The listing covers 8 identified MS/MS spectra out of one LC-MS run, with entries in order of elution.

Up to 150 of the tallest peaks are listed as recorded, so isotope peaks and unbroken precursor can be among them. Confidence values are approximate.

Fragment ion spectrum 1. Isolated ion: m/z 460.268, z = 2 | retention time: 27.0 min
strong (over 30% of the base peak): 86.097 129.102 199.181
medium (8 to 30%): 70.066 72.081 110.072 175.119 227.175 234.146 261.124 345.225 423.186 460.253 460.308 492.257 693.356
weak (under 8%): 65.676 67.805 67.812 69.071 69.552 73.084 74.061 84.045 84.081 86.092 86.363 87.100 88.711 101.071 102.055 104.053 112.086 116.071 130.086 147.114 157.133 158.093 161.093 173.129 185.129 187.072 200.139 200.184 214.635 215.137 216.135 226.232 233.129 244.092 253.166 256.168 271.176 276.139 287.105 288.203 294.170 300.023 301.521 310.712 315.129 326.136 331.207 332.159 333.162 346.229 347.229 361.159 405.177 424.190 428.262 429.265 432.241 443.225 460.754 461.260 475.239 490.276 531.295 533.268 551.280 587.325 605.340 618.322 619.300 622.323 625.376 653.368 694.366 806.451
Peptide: ILAAKPYSG
Match probability: 99%
Bonds covered: 6 of 8 | Source protein: Transcription elongation factor GreA (greA, A0ABY6IAR0) | Organism: Streptomyces peucetius | Residues whose order the peaks leave open: Y7-G9
Annotated peaks:
ion	m/z
immonium P	70.066
immonium K-NH3	84.081
immonium L/I	86.097
immonium L/I 13C	87.100
LA-CO internal	157.133
LA internal	185.129
a2	199.181
AK internal	200.139
a2 13C	200.184
b2	227.175
PY-CO internal	233.129
LAA internal	256.168
PY internal	261.124
AAK internal	271.176
y5^2	276.139
y3	326.136
y4-H2O	405.177
y4	423.186
y4 13C	424.190
AKPY internal	460.253
AKPY internal 13C	461.260
y5-H2O	533.268
y5	551.280
y6	622.323
y7	693.356
y8	806.451

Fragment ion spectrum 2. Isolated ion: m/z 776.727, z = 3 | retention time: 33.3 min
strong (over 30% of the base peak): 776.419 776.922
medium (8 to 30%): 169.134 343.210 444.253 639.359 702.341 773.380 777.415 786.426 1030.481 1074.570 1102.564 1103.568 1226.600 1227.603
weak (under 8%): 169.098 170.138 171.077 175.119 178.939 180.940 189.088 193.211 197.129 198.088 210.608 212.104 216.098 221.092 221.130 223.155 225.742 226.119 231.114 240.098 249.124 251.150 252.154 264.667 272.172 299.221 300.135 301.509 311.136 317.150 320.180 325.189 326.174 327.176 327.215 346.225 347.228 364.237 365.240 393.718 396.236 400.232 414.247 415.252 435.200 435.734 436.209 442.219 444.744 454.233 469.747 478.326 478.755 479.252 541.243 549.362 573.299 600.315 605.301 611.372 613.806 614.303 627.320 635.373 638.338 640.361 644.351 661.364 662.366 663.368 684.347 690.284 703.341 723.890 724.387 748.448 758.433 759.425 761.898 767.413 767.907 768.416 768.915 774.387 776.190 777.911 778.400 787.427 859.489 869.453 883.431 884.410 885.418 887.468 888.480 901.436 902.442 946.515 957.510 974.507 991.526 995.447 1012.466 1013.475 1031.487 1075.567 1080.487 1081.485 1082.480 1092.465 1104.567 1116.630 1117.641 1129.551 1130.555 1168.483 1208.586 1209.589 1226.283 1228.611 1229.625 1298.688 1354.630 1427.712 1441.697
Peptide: RAVSPQFTSQPVEQAEETPAR
Match probability: 99%
Bonds covered: 16 of 20 | Residues whose order the peaks leave open: R1-V3, P5-Q6, P19-A20
Annotated peaks:
ion	m/z
PA internal	169.098
PV-CO internal	169.134
PV-CO internal 13C	170.138
TS-H2O internal	171.077
y1	175.119
TS internal	189.088
PV internal	197.129
SQ-H2O internal	198.088
SQ internal	216.098
FT-CO internal	221.130
PQ internal	226.119
FT-H2O internal	231.114
FT internal	249.124
a3	299.221
b6^2	320.180
QPV internal	325.189
PVE internal	326.174
PVE internal 13C	327.176
b3	327.215
y3	343.210
b7^2	393.718
b4-H2O	396.236
b4	414.247
b4 13C	415.252
b8-NH3^2	435.734
y8-H2O^2	442.219
y4	444.253
QPVE internal	454.233
b9-H2O^2	478.755
y5	573.299
b11^2	600.315
y11^2	613.806
y11^2 13C	614.303
b6	639.359
b6 13C	640.361
y6	702.341
y6 13C	703.341
a7	758.433
y7	773.380
y7 13C	774.387
b14^2	778.400
b7	786.426
b7 13C	787.427
b8-H2O	869.453
y8-H2O	883.431
y8-NH3	884.410
y8-NH3 13C	885.418
b8	887.468
y8	901.436
y8 13C	902.442
a9	946.515
b9	974.507
y9-H2O	1012.466
y9-H2O 13C	1013.475
y9	1030.481
y9 13C	1031.487
a10	1074.570
a10 13C	1075.567
b10	1102.564
b10 13C	1103.568
b10 13C2	1104.567
y10	1129.551
y10 13C	1130.555
y11-H2O	1208.586
y11-H2O 13C	1209.589
y11	1226.600
y11 13C	1227.603
y11 13C2	1228.611
y11 13C3	1229.625
b12	1298.688
b13	1427.712
y13	1441.697

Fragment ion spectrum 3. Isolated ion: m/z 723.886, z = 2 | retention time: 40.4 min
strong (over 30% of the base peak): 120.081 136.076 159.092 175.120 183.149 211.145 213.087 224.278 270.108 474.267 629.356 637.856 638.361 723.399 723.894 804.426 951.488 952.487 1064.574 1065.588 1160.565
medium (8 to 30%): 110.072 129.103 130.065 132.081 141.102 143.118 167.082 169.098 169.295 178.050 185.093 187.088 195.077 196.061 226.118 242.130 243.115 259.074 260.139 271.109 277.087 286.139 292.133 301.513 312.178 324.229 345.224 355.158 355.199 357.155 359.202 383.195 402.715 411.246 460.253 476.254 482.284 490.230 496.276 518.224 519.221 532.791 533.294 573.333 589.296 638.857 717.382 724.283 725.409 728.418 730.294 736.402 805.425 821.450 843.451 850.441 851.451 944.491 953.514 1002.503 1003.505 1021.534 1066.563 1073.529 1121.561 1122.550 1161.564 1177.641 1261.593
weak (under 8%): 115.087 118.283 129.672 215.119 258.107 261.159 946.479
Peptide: GDPILFSKDEGIR
Match probability: 99%
Bonds covered: 10 of 12 | Source protein: Probable acetyl-CoA acetyltransferase (OGH68_25190, A0ABY6IBR1) | Organism: Streptomyces peucetius | Residues whose order the peaks leave open: G1-D2, G11-I12
Annotated peaks:
ion	m/z
immonium F	120.081
y1	175.120
b3	270.108
b3 13C	271.109
PIL internal	324.229
y3	345.224
a4	355.199
y6^2	359.202
b4	383.195
y7^2	402.715
y4	474.267
y8^2	476.254
b5	496.276
y9^2	532.791
y9^2 13C	533.294
y5	589.296
y11-NH3^2	629.356
y11^2	637.856
y11^2 13C	638.361
y11^2 13C2	638.857
y6	717.382
y7	804.426
y7 13C	805.425
y8	951.488
y8 13C	952.487
y9	1064.574
y10	1177.641

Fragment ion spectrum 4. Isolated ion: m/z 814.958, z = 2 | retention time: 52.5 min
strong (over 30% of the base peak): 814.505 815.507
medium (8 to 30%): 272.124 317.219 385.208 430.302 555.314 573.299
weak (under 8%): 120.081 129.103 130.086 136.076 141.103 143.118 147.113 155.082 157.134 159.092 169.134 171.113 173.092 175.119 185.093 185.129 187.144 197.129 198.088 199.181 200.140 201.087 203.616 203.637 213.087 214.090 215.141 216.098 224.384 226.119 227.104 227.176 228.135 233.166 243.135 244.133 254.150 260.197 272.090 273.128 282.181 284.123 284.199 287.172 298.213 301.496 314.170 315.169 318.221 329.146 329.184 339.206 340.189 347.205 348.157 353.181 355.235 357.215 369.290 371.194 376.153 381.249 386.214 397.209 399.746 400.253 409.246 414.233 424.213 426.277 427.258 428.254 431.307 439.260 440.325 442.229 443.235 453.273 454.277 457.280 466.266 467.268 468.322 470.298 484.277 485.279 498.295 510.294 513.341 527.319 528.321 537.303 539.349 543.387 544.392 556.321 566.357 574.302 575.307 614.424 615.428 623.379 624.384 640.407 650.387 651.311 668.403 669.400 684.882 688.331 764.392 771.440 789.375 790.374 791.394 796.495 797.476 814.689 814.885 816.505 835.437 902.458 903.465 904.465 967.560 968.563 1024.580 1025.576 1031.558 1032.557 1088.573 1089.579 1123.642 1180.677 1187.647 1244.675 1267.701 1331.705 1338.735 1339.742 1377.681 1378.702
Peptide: LLASGVGPVALEVTM[Oxidation]R
Match probability: 90%
Bonds covered: 10 of 15 | Residues whose order the peaks leave open: P8-V9, E12-M15
Annotated peaks:
ion	m/z
y1	175.119
a2	199.181
b2	227.176
b3	298.213
y5	651.311
y6	764.392
y7-CH4SO	771.440
y7	835.437
y9-CH4SO	967.560
y9-CH4SO 13C	968.563
y10-CH4SO	1024.580
y10-CH4SO 13C	1025.576
y9	1031.558
y9 13C	1032.557
y10	1088.573
y10 13C	1089.579
y11-CH4SO	1123.642
y12-CH4SO	1180.677
y11	1187.647
y12	1244.675
y13-CH4SO	1267.701
y13	1331.705
y14-CH4SO	1338.735
y14-CH4SO 13C	1339.742
Probable second peptide in the scan: FLNAGQTC[Carbamidomethyl]VAPDYVLTDPETAR, 3+, precursor 813.40. Ions: y3 347.205, y5 573.299, y6 688.331, y7 789.375, y8 902.458

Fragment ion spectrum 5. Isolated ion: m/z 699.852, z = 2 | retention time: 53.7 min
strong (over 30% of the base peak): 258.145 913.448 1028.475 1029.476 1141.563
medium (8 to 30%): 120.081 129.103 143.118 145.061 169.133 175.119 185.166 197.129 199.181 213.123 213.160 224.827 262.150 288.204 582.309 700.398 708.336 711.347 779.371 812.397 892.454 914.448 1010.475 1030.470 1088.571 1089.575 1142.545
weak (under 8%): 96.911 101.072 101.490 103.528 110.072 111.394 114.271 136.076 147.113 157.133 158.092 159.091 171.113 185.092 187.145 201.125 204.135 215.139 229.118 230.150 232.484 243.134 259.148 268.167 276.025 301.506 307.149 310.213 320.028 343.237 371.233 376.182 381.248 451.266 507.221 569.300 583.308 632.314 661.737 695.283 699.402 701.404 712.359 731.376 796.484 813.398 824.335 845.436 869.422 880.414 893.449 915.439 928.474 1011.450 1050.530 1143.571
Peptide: SGLIDTTEMYLR
Match probability: 99%
Bonds covered: 10 of 11 | Source protein: Metal-dependent transcriptional regulator (OGH68_15805, A0ABY6I7T7) | Organism: Streptomyces peucetius | Residues whose order the peaks leave open: S1-G2
Annotated peaks:
ion	m/z
immonium Y	136.076
GL-CO internal	143.118
b2	145.061
y1-NH3	158.092
GL internal	171.113
y1	175.119
ID-CO internal	201.125
ID internal	229.118
a3	230.150
b3	258.145
b3 13C	259.148
y2	288.204
a4	343.237
b4	371.233
y3	451.266
b6-H2O	569.300
y4	582.309
y4 13C	583.308
y5	711.347
y6	812.397
y6 13C	813.398
y7	913.448
y7 13C	914.448
y8-H2O	1010.475
y8-NH3	1011.450
y8	1028.475
y8 13C	1029.476
y9	1141.563
Probable second peptide in the scan: VLVPVIAPYADSR, 2+, precursor 700.40. Ions: b2 213.160, y2 262.150, y6 708.336, y7 779.371, y8 892.454, y10 1088.571

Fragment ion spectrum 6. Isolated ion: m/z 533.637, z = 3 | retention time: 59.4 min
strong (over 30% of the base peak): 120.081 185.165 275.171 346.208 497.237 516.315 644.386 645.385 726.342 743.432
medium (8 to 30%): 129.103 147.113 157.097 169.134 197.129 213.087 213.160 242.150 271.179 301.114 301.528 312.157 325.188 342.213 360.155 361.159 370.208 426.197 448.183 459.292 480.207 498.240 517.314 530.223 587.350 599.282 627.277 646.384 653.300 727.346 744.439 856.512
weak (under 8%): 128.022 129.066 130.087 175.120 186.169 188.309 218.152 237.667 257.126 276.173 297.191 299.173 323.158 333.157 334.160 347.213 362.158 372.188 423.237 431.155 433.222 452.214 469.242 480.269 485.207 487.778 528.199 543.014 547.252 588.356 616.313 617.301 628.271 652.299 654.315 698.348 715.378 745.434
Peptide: PVDNAFVIVGAGLAGAK
Match probability: 99%
Bonds covered: 13 of 16 | Residues whose order the peaks leave open: P1-V2, F6-V7, V9-G10
Annotated peaks:
ion	m/z
immonium F	120.081
GA internal	129.066
y1-H2O	129.103
y1-NH3	130.087
y1	147.113
VG internal	157.097
a2	169.134
VI-CO internal	185.165
VI-CO internal 13C	186.169
b2	197.129
VI internal	213.160
y2	218.152
AGL internal	242.150
y3	275.171
y3 13C	276.173
GAGL internal	299.173
DNA internal	301.114
b3	312.157
NAF internal	333.157
y4	346.208
y4 13C	347.213
b4	426.197
DNAF internal	448.183
y5	459.292
a5	469.242
b5-NH3	480.207
b5	497.237
b5 13C	498.240
y6	516.315
y6 13C	517.314
y7	587.350
y7 13C	588.356
b6-NH3	627.277
y14^2	644.386
b7-NH3	726.342
b7-NH3 13C	727.346
y9	743.432
y9 13C	744.439
y10	856.512

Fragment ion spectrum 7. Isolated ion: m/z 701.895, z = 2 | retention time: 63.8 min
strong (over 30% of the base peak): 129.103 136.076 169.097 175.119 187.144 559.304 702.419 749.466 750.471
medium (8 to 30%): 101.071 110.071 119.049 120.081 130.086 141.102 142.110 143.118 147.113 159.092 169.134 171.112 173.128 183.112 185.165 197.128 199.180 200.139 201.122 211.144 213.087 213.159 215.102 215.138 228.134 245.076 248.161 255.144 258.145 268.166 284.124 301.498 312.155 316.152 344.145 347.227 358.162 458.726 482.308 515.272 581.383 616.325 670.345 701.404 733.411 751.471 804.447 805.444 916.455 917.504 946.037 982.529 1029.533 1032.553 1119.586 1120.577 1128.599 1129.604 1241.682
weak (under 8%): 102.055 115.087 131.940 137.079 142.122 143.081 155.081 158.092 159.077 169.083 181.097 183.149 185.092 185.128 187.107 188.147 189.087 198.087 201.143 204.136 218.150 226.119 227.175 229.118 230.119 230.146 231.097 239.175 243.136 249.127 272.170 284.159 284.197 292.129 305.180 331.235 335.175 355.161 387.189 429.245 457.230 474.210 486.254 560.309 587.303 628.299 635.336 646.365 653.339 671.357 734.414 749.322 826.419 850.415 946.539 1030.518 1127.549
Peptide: LGLSDIASSLDLAK
Match probability: 90%
Bonds covered: 9 of 13 | Source protein: IclR family transcriptional regulator (OGH68_06940, A0ABY6I4N6) | Organism: Streptomyces peucetius | Residues whose order the peaks leave open: L1-G2, S8-D11
Annotated peaks:
ion	m/z
y1-H2O	129.103
y1-NH3	130.086
a2	143.118
y1	147.113
b2	171.112
y2-H2O	200.139
y2-NH3	201.122
y2	218.150
b3	284.197
y3	331.235
b5	486.254
y7	733.411
y7 13C	734.414
y8	804.447
y8 13C	805.444
b9-H2O	826.419
y10	1032.553
y11	1119.586

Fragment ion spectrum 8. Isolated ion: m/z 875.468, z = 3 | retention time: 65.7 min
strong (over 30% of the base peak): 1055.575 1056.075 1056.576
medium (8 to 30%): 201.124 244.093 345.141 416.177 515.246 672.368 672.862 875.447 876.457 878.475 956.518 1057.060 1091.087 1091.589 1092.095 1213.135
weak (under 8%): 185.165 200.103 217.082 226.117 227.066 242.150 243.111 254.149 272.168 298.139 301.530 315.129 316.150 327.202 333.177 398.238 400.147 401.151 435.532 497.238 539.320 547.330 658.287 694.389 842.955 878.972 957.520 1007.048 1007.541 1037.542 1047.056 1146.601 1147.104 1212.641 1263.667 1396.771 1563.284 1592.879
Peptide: VTDQAPTGVALLDGRLEQLASWAGR
Match probability: 90%
Bonds covered: 9 of 24 | Residues whose order the peaks leave open: V1-T2, G8-V9, L11-D13, G14-R25
Annotated peaks:
ion	m/z
QA internal	200.103
b2	201.124
TD internal	217.082
QL internal	242.150
DQ internal	244.093
b3-H2O	298.139
DQA internal	315.129
b3	316.150
TDQ internal	345.141
TDQA internal	416.177
b5-H2O	497.238
b5	515.246
PTGVAL internal	539.320
y12^2	672.368
y15^2	842.955
y16^2	878.475
y16^2 13C	878.972
y18^2	956.518
y19^2	1007.048
y19^2 13C	1007.541
y20-NH3^2	1047.056
y20^2	1055.575
y20^2 13C	1056.075
y20^2 13C2	1056.576
y21^2	1091.087
y21^2 13C	1091.589
y21^2 13C2	1092.095
y22-NH3^2	1146.601
y22-NH3^2 13C	1147.104
y23^2	1212.641
y23^2 13C	1213.135
b13-H2O	1263.667

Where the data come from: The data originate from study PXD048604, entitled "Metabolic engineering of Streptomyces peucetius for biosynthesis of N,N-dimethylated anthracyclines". The biological source of the sample is Streptomyces peucetius subsp. caesius. Enzyme: trypsin. Instrument: Q Exactive HF, HCD.